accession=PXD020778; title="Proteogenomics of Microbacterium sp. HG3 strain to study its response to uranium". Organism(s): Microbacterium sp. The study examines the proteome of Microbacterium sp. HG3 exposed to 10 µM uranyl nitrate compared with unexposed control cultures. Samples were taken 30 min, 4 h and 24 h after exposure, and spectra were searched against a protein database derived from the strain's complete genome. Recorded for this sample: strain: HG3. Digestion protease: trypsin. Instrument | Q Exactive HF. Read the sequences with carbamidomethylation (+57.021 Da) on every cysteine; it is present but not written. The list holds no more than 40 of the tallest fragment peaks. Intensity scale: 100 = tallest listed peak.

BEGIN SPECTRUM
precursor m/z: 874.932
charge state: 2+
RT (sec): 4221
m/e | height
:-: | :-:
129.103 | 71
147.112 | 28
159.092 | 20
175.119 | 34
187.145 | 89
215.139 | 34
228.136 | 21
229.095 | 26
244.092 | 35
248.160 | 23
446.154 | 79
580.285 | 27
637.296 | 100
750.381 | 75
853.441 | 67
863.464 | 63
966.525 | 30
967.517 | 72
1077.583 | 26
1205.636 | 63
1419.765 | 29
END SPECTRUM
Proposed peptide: SDQDVQNVLLGNMSTK
Confidence: highly likely
Calculated mass: 1747.8411 Da | Bond coverage: 6 of 15 | Neutral mass: 1747.849 Da | Stretches of unproven order: S1-D4, V5-V8, G11-S14
Interpreted peaks:
  129.103 y1-H2O
  147.112 y1
  248.160 y2
  446.154 b4
  637.296 y6
  750.381 y7
  863.464 y8